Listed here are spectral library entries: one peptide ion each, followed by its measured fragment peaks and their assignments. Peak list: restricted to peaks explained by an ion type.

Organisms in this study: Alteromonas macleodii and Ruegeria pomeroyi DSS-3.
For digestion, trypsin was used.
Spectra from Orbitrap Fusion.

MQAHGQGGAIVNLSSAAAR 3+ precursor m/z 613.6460
```text
158.092 <12> [y1-NH3]
159.076 <6> [internal-SA]
175.119 <60> [y1]
185.165 <13> [internal-IV-CO]
186.123 <20> [internal-VN-CO]
200.139 <16> [internal-NL-CO]
201.123 <11> [internal-LS]
213.160 <5> [internal-IV]
214.118 <15> [internal-VN]
228.134 <22> [internal-NL]
242.150 <5> [internal-GAI]
317.192 <11> [y3]
388.230 <13> [y4]
419.683 <6> [b9²⁺]
475.263 <44> [y5]
562.294 <100> [y6]
653.286 <11> [b6]
675.374 <34> [y7]
767.324 <14> [b8]
772.402 <11> [y8-NH3]
789.418 <79> [y8]
810.370 <15> [a9]
838.360 <78> [b9]
871.466 <14> [y9-NH3]
888.486 <23> [y9]
951.446 <43> [b10]
1050.514 <6> [b11]
1164.559 <6> [b12]
```
Probability: 0.99

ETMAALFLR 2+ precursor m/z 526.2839
```text
157.133 <4> [internal-AL-CO]
158.091 <7> [y1-NH3]
175.090 <9> [internal-MA-CO]
175.119 <58> [y1]
185.128 <4> [internal-AL]
203.084 <9> [internal-MA]
203.102 <19> [a2]
205.100 <9> [internal-TM-CO]
213.086 <29> [b2-H2O]
231.097 <14> [b2]
233.095 <4> [internal-TM]
233.164 <9> [internal-LF-CO]
256.165 <5> [internal-AAL]
261.160 <8> [internal-LF]
271.176 <15> [y2-NH3]
274.120 <8> [internal-MAA]
288.203 <34> [y2]
332.196 <4> [internal-ALF]
344.127 <50> [b3-H2O]
403.234 <4> [internal-AALF]
415.164 <33> [b4-H2O]
418.247 <11> [y3-NH3]
435.271 <49> [y3]
486.200 <9> [b5-H2O]
548.355 <63> [y4]
619.392 <86> [y5]
690.428 <100> [y6]
821.467 <52> [y7]
922.524 <5> [y8]
```
Probability: 0.99

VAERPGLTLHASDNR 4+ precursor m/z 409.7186
```text
158.092 <10> [y1-NH3]
171.113 <14> [b2]
175.119 <38> [y1]
272.135 <20> [y2-NH3]
289.162 <100> [y2]
350.162 <41> [y6²⁺]
357.187 <11> [internal-AER]
489.258 <11> [y13³⁺]
491.221 <35> [y4]
512.934 <29> [y14³⁺]
513.269 <31> [y14³⁺+i]
562.258 <85> [y5]
699.315 <33> [y6]
```
Probability: 0.99

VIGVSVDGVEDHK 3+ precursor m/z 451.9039
```text
185.164 <100> [a2]
213.159 <20> [b2]
226.118 <22> [internal-GVS-H2O]
244.129 <24> [internal-GVS]
266.161 <18> [y2-H2O]
270.180 <8> [b3]
284.171 <48> [y2]
302.134 <10> [internal-SVD]
362.181 <16> [y10³⁺]
399.198 <12> [y3]
493.233 <9> [y9²⁺]
510.229 <13> [y4-H2O]
528.240 <17> [y4]
666.318 <8> [y6-H2O]
684.328 <38> [y6]
781.345 <13> [y7-H2O]
799.356 <59> [y7]
898.423 <13> [y8]
985.456 <36> [y9]
```
Probability: 0.99

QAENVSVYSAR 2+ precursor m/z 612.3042
```text
158.092 <6> [y1-NH3]
172.108 <15> [a2]
175.119 <23> [y1]
182.092 <21> [b2-H2O]
183.076 <15> [b2-NH3]
187.108 <3> [internal-VS]
200.103 <12> [b2]
226.082 <9> [internal-EN-H2O]
244.093 <11> [internal-EN]
246.156 <4> [y2]
251.102 <11> [internal-YS]
289.162 <25> [y5-H2O²⁺]
311.135 <8> [b3-H2O]
312.117 <12> [b3-NH3]
316.162 <5> [y3-NH3]
329.145 <8> [b3]
333.188 <13> [y3]
425.178 <9> [b4-H2O]
426.162 <15> [b4-NH3]
479.224 <6> [y4-NH3]
496.252 <35> [y4]
524.246 <5> [b5-H2O]
525.231 <13> [b5-NH3]
595.322 <20> [y5]
603.299 <47> [parent-H2O²⁺]
682.351 <100> [y6]
781.419 <21> [y7]
878.439 <4> [y8-NH3]
895.463 <27> [y8]
1006.498 <4> [y9-H2O]
1007.485 <6> [y9-NH3]
1024.505 <36> [y9]
1095.542 <9> [y10]
```
Probability: 0.99